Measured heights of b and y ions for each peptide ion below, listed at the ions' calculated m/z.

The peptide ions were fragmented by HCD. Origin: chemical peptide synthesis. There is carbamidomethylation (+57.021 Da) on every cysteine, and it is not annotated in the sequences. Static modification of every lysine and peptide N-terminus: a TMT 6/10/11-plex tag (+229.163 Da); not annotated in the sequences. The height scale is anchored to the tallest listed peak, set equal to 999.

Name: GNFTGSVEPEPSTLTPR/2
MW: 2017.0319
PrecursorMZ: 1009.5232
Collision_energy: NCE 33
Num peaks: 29
175.119 80 y1+
272.172 260 y2+
287.192 140 b1+
401.235 280 b2+
486.303 60 y4+
548.303 320 b3+
587.351 50 y5+
649.351 320 b4+
674.383 20 y6+
706.372 170 b5+
771.436 949 y7+
793.404 340 b6+
892.473 350 b7+
900.479 30 y8+
997.531 979 y9+
1021.515 999 b8+
1118.568 40 b9+
1126.574 230 y10+
1225.642 100 y11+
1247.611 539 b10+
1312.674 80 y12+
1369.696 230 y13+
1431.695 30 b12+
1470.743 190 y14+
1532.743 20 b13+
1617.812 60 y15+
1645.827 30 b14+
1731.855 20 y16+
1746.875 30 b15+

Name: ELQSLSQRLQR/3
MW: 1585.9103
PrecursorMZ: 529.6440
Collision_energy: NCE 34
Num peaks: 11
175.119 856 y1+
359.213 285 b1+
416.262 285 y3+
472.297 285 b2+
586.335 428 b8++
600.355 428 b3+
614.860 428 y10++
642.877 143 b9++
687.387 714 b4+
706.907 999 b10++
800.472 143 b5+

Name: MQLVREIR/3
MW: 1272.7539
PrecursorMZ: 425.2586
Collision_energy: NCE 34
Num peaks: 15
175.119 509 y1+
287.177 30 y4++
288.203 999 y2+
336.711 50 y5++
361.211 280 b1+
393.253 40 y6++
417.246 210 y3+
429.265 380 b5++
457.283 110 y7++
489.269 559 b2+
493.786 599 b6++
550.328 130 b7++
573.347 30 y4+
602.353 250 b3+
701.422 40 b4+

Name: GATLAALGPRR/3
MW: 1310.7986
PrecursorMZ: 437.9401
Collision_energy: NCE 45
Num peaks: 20
175.119 679 y1+
214.640 30 y3++
243.151 50 y4++
287.192 190 b1+
299.693 40 y5++
335.211 30 y6++
358.229 559 b2+
370.730 30 y7++
427.272 20 y8++
428.273 30 y3+
459.276 999 b3+
485.294 70 y4+
513.314 100 y10++
572.361 559 b4+
598.378 30 y5+
643.398 320 b5+
669.415 30 y6+
714.435 70 b6+
740.453 40 y7+
853.537 10 y8+

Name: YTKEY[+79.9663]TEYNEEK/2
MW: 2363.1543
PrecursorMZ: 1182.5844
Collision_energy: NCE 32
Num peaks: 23
376.276 999 y1+
393.234 410 b1+
494.281 160 b2+
505.318 719 y2+
634.361 290 y3+
748.404 280 y4+
851.539 350 b3+
911.467 460 y5+
930.429 140 b10++
935.947 230 y10++
980.582 400 b4+
986.471 500 y11++
994.950 110 b11++
1040.510 140 y6+
1141.557 200 y7+
1223.611 150 b5+
1384.587 230 y8+
1453.702 180 b7+
1513.630 120 y9+
1616.765 180 b8+
1730.808 90 b9+
1859.850 130 b10+
1988.893 180 b11+